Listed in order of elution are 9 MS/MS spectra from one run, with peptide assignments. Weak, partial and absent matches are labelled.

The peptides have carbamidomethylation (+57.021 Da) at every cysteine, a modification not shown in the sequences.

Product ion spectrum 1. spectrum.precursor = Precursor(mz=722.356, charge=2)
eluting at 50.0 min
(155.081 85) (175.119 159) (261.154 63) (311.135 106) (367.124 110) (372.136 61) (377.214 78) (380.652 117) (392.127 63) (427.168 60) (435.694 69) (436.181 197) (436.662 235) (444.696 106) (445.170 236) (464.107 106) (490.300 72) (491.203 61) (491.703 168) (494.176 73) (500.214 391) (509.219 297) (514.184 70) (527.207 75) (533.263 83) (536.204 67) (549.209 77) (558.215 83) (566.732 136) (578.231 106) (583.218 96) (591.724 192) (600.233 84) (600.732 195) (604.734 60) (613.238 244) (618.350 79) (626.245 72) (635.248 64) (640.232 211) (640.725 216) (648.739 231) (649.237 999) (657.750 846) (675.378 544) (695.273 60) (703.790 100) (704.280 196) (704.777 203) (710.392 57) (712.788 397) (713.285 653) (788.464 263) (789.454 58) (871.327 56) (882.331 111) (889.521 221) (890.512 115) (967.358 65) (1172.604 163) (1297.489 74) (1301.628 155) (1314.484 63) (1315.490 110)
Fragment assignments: y1 (175.12); y3 (377.21); y4 (490.30); y5 (618.35); y6 (675.38); y7 (788.46); y8 (889.52); y11 (1172.60); y12 (1301.63)
Ranked matches:
  AAEN[Ammonia-loss]GETIGQLTTR, 0.70
  another sequence or form, 0.30
Precursor neutral mass: 1442.697 Da

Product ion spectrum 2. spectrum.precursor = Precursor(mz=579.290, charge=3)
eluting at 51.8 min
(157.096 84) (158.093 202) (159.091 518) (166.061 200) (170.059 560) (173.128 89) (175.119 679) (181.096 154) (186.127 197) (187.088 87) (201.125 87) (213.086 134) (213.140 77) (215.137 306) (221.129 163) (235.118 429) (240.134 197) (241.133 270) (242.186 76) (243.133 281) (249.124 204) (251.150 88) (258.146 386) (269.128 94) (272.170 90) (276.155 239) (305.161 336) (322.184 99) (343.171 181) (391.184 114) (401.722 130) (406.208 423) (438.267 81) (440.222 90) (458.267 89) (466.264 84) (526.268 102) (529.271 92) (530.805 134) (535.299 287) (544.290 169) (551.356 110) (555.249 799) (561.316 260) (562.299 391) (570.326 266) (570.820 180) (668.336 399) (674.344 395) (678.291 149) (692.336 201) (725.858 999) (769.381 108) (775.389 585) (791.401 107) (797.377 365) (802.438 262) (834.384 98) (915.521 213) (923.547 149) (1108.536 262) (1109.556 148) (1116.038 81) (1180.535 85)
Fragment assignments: y1 (175.12); y2 (272.17); y4 (529.27); y5 (692.34); y6 (791.40); y9 (1108.54); y12++ (725.86); y13++ (775.39); b3 (343.17); y1-NH3 (158.09); internal GERP (440.22); immonium W (159.09)
Ranked matches:
  WVGERPGYVYEQPR, 0.99
Molecular formula: C80H114N22O22
Calculated mass: 1734.8478 Da
Cleavages seen: 9 of 13
Source protein: Uncharacterized protein (Rmet_2242, Q1LL55)
Species: Cupriavidus metallidurans
Precursor neutral mass: 1734.848 Da
Order taken from the database: E4-R5, P6-Y8, E11-Q12

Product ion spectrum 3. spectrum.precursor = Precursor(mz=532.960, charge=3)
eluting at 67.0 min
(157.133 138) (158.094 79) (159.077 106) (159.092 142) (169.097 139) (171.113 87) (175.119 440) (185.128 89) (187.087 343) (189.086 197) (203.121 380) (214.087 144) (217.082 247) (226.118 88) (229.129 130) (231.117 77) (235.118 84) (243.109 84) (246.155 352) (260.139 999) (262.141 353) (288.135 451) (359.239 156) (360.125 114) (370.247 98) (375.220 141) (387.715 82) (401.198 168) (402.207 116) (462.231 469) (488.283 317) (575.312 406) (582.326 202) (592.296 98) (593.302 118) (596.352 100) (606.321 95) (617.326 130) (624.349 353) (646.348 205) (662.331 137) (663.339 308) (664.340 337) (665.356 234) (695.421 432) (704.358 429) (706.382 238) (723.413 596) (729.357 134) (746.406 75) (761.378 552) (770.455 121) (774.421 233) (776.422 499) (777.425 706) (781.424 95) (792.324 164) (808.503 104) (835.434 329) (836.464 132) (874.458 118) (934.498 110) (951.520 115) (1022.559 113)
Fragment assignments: y1 (175.12); y2 (246.16); y4 (462.23); y5 (575.31); y6 (646.35); y7 (761.38); y8 (874.46); b2 (171.11); b6 (624.35); b7 (723.41); b9 (951.52); b10 (1022.56); y1-NH3 (158.09); y2-NH3 (229.13); b7-NH3 (706.38); b9-NH3 (934.50); a6 (596.35); a7 (695.42)
Ranked matches:
  AVERPAVIN[Deamidated]AISEAR, 0.99
Molecular formula: C68H117N21O23
Calculated mass: 1595.8631 Da
Cleavages seen: 9 of 14
Source protein: Transcription elongation factor GreA (greA, Q1LLA5)
Species: Cupriavidus metallidurans
Precursor neutral mass: 1595.858 Da
Order taken from the database: A1-V2, E3-A6, S12-E13

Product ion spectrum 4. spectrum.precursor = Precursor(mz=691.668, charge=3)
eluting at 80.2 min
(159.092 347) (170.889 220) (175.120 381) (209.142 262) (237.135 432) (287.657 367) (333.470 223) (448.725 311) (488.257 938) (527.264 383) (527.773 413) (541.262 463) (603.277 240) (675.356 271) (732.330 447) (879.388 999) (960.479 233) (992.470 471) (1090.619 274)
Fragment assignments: y1 (175.12); y5 (488.26); y6 (603.28); y7 (732.33); y8 (879.39); y9 (992.47); b2 (237.14); b5++ (287.66); b9++ (541.26); a2 (209.14); immonium W (159.09)
Ranked matches:
  HVTVHYTGWLFEN[Deamidated]GQAGR, 0.90
Molecular formula: C94H133N27O27
Calculated mass: 2071.9864 Da
Cleavages seen: 8 of 17
Source protein: Peptidyl-prolyl cis-trans isomerase (fbp, Q1LQ78)
Species: Cupriavidus metallidurans
Precursor neutral mass: 2071.982 Da
Order taken from the database: H1-V2, T3-H5, Y6-W9, G14-G17

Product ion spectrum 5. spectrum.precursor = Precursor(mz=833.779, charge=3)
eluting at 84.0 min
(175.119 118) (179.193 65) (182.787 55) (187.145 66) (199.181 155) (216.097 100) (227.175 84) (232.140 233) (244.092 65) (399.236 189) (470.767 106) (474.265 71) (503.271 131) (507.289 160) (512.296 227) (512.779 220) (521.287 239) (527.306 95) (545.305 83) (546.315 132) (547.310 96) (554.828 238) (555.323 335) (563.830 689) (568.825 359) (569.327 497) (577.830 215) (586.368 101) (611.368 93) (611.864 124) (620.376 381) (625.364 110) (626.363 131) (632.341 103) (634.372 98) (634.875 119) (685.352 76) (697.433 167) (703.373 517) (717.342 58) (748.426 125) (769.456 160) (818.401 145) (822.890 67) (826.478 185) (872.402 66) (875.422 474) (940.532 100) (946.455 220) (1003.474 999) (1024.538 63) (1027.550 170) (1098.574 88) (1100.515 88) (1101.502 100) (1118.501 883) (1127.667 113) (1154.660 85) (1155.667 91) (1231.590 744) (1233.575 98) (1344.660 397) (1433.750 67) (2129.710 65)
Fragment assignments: y1 (175.12); y2 (232.14); y4 (474.27); y5 (545.31); y6 (632.34); y7 (703.37); y8 (818.40); y9 (875.42); y10 (946.46); y11 (1003.47); y12 (1118.50); y13 (1231.59); y14 (1344.66); b3 (399.24); b6 (697.43); b7 (826.48); b8 (940.53); b8++ (470.77); b9++ (521.29); b10 (1154.66); b10++ (577.83); b11++ (634.37); b13++ (748.43); y7-H2O (685.35); b9-NH3 (1024.54); b9-NH3++ (512.78); b10-H2O++ (568.83); b11-H2O++ (625.36); internal II-CO (199.18); internal NT (216.10); internal II (227.18); internal EN (244.09); b10-H2O++ isotope (569.33); b11++ isotope (634.88); b10 isotope (1155.67)
Ranked matches:
  RIEIGKENTIIIDGAGDASAIEGR as its M+1 isotope, 0.99
Molecular formula: C105H180N32O38
Calculated mass: 2497.3136 Da
Cleavages seen: 18 of 23
Source protein: Chaperonin GroEL (groEL, Q1LQS4)
Species: Cupriavidus metallidurans
Precursor neutral mass: 2498.315 Da (M+1 peak)
Order taken from the database: R1-E3, I4-K6, I21-E22

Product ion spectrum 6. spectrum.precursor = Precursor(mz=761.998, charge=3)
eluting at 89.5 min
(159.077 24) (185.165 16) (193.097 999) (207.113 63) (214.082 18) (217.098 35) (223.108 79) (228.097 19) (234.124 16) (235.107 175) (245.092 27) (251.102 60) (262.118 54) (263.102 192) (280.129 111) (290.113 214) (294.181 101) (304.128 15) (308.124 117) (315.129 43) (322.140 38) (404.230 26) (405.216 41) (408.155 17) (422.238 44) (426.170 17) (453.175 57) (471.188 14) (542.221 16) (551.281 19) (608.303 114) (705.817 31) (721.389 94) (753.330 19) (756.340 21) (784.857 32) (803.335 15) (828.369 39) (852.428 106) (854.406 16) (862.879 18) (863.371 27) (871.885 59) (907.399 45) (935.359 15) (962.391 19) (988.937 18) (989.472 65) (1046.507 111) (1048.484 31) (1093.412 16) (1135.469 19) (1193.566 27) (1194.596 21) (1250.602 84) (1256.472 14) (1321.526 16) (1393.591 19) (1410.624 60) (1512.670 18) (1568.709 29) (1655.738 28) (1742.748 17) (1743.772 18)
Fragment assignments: none made
Ranked matches: no peptide assigned
Precursor neutral mass: 2282.972 Da

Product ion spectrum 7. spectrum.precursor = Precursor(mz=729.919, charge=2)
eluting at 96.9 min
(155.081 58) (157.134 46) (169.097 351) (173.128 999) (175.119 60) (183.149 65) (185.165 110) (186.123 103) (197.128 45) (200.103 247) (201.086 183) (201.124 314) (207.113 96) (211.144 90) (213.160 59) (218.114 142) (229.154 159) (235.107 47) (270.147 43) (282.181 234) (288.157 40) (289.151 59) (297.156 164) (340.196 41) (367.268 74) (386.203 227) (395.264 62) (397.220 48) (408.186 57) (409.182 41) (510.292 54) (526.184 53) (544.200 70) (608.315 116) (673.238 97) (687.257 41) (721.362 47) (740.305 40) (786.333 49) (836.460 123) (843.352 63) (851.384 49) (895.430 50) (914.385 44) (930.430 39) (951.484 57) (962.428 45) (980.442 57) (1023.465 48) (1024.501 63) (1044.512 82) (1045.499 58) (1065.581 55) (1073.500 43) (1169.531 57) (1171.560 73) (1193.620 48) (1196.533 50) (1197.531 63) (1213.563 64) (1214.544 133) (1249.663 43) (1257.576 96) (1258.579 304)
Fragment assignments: y2 (229.15); y9 (836.46); y10 (951.48); b2 (211.14); b3 (282.18); b4 (395.26); a2 (183.15); a4 (367.27)
Ranked matches:
  IPAILDPNGPGGKPL, 0.90
Molecular formula: C67H111N17O19
Calculated mass: 1457.8242 Da
Cleavages seen: 6 of 14
Source protein: Glutathione S-transferase enzyme with thioredoxin-like domain protein (gst, Q1LDI5)
Species: Cupriavidus metallidurans
Precursor neutral mass: 1457.823 Da
Order taken from the database: I1-P2, P7-K13, P14-L15

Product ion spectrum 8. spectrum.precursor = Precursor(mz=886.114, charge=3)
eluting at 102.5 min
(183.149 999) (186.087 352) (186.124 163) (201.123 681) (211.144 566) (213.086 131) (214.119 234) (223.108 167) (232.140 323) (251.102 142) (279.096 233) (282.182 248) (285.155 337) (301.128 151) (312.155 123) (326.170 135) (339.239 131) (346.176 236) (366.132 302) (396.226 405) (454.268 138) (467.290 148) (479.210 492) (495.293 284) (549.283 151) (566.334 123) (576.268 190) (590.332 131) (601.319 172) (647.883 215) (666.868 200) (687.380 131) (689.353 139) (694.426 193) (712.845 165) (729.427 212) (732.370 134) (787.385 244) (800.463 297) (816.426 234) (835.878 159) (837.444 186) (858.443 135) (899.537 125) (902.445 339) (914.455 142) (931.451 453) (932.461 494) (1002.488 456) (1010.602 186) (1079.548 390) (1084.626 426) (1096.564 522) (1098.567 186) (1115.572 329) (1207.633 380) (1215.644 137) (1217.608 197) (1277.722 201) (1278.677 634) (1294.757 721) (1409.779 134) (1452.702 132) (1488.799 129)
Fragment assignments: y2 (232.14); y6 (687.38); y7 (816.43); y8 (931.45); y9 (1002.49); y10 (1115.57); b6 (601.32); b8 (902.45); b10 (1098.57); y10-H2O++ (549.28); b13-H2O++ (712.85); y8 isotope (932.46)
Ranked matches:
  KTGTVNWDPVDQTVLAN[Deamidated]EQVIDGR, 0.90
Molecular formula: C114H182N32O41
Calculated mass: 2655.3140 Da
Cleavages seen: 9 of 23
Source protein: Leucine--tRNA ligase (leuS, Q1LJ30)
Species: Cupriavidus metallidurans
Precursor neutral mass: 2655.320 Da
Order taken from the database: K1-N6, W7-D8, P9-V10, D11-V14, Q19-D22, G23-R24

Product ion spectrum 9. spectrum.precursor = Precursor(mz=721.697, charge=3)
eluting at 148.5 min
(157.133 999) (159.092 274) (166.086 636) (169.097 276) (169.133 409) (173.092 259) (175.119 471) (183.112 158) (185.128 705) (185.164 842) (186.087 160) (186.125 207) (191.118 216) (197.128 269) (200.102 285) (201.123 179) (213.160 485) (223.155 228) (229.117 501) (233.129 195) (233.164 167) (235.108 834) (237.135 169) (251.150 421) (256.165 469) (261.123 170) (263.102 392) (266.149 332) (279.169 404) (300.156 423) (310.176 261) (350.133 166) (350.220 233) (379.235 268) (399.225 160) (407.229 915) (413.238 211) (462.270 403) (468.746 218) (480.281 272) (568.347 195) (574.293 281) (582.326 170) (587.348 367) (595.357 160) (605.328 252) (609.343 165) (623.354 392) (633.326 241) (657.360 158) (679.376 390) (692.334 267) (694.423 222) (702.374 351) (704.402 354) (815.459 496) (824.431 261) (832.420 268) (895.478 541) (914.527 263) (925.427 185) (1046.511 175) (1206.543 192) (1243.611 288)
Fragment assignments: y1 (166.09); y2 (279.17); y3 (407.23); b2 (213.16); b4 (399.23); b6 (633.33); b8 (832.42); b11 (1206.54); a2 (185.16); a6 (605.33)
Ranked matches:
  VLADYAAQMENPPALTAQLF, 0.90
Molecular formula: C98H151N23O30S
Calculated mass: 2162.0718 Da
Cleavages seen: 8 of 19
Source protein: Probable GTP-binding protein EngB (engB, Q1LI69)
Species: Cupriavidus metallidurans
Precursor neutral mass: 2162.069 Da
Order taken from the database: V1-L2, A3-D4, Y5-A6, A7-Q8, M9-N11, P12-A17

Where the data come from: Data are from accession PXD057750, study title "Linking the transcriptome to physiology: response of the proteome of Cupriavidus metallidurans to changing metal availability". Species sampled: Cupriavidus metallidurans CH34. Digest: trypsin. Measured on Orbitrap Exploris 480 (HCD).